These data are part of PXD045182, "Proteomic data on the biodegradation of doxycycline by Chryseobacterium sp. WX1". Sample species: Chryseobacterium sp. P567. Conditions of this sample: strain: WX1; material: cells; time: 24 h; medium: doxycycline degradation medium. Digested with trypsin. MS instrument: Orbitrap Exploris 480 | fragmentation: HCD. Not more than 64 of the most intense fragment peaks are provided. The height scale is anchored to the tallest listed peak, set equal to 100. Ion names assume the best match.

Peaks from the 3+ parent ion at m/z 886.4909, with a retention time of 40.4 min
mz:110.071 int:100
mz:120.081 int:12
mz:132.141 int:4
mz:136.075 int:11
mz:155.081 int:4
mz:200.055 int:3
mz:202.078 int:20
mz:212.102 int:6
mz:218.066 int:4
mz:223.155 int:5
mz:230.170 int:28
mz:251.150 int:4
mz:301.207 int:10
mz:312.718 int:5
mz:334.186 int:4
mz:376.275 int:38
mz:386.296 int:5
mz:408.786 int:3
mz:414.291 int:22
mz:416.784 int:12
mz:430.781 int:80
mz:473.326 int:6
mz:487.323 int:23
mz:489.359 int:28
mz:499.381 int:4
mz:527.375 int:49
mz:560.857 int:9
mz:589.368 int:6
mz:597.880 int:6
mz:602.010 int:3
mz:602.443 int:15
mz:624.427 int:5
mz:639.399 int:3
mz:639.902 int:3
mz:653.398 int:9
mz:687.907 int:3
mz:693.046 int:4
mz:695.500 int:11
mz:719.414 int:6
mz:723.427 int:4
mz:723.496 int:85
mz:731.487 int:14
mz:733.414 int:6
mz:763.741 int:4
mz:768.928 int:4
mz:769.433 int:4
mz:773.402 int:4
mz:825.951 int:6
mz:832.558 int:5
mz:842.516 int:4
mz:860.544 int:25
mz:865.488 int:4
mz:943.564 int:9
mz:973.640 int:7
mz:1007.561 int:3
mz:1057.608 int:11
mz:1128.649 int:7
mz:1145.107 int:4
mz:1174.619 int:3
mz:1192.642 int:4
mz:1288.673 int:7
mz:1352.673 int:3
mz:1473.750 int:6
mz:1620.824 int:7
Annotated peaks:
| m/z | ion |
|---|---|
| 110.07 | H immonium |
| 120.08 | F immonium |
| 223.16 | int(HI-CO) |
| 230.17 | whole tag |
| 251.15 | int(HI) |
| 301.21 | b1 |
| 334.19 | int(PVH) |
| 376.28 | y1 |
| 386.30 | a2 |
| 414.29 | b2 |
| 430.78 | b6++ |
| 487.32 | b7++ |
| 489.36 | y2 |
| 499.38 | a3 |
| 527.38 | b3 |
| 560.86 | b8++ |
| 589.37 | b9++ |
| 602.44 | y3 |
| 624.43 | b4 |
| 653.40 | b10++ |
| 695.50 | a5 |
| 723.50 | b5 |
| 731.49 | y4 |
| 733.41 | b11++ |
| 768.93 | b12++ |
| 769.43 | b12++ iso1 |
| 825.95 | b13++ |
| 842.52 | y5-H2O |
| 943.56 | y6-CH4SO |
| 973.64 | b7 |
| 1007.56 | y6 |
| 1057.61 | y7-CH4SO |
| 1128.65 | y8-CH4SO |
| 1192.64 | y8 |
| 1288.67 | y9-CH4SO |
| 1352.67 | y9 |
| 1473.75 | y11-CH4SO |
| 1620.82 | y12-CH4SO |
What it could be:
#1 (+229.16)-AIIPVHIFGQC(+57.02)ANM(+15.99)EEILK(+229.16)	99%
Mass error: +0.8 ppm | Matched intensity: 81% | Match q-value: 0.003 | Measured neutral mass: 2656.451 Da | Order not shown by the fragments: M14-E15